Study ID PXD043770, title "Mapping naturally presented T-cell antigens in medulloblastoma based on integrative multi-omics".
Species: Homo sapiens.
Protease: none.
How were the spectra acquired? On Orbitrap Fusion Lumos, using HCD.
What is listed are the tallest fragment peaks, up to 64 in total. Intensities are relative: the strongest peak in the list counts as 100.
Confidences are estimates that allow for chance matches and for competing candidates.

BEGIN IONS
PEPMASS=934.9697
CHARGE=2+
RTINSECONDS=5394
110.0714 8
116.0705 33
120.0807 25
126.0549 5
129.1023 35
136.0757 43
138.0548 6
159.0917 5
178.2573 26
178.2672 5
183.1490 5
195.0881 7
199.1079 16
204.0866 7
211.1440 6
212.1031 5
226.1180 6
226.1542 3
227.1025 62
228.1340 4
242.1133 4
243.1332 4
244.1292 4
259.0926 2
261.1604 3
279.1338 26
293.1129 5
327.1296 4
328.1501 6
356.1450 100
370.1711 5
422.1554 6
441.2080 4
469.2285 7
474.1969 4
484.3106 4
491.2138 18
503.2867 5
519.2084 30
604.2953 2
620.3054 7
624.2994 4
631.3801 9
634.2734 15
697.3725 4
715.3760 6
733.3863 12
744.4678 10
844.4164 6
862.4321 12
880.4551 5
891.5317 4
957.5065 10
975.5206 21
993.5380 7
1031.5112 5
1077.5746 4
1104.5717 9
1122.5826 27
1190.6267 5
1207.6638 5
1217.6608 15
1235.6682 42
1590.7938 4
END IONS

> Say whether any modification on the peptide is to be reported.
Modifications to report: none.

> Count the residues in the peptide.
Residue count: 16.

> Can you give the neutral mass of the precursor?
1867.925 Da, from (m/z − 1.00728) × 2.

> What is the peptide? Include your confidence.
EGGTFKLELFLPEEYP
Confidence: 99%

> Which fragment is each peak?
116.0705 y_1, 120.0807 imm F, 136.0757 imm Y, 183.1490 int LP-28, 199.1079 int PE-28, 211.1440 int LP, 227.1025 int PE, 243.1332 int LE, 259.0926 int EE, 261.1604 int LF, 279.1338 y_2, 293.1129 int EY, 327.1296 b_4-18, 356.1450 int PEE, 422.1554 int EEY, 469.2285 int LPEE, 474.1969 b_5-18, 484.3106 int KLEL, 503.2867 int LELF, 519.2084 y_4-18, 620.3054 b_6, 634.2734 y_5, 715.3760 b_7-18, 733.3863 b_7, 844.4164 b_8-18, 862.4321 b_8, 957.5065 b_9-18, 975.5206 b_9, 1104.5717 b_10-18, 1122.5826 b_10, 1217.6608 b_11-18, 1235.6682 b_11, 1590.7938 b_14

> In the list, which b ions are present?
b6, b7, b8, b9, b10, b11 and b14.

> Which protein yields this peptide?
Ubiquitin-conjugating enzyme E2 N (UBE2N, P61088), residues 48 to 63.

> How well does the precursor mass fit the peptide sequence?
Theoretical m/z = 934.9695, thus error = +0.2 ppm.

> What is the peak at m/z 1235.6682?
m/z 1235.6682, ion b_11, the first 11 residues (EGGTFKLELFL), charge 1+.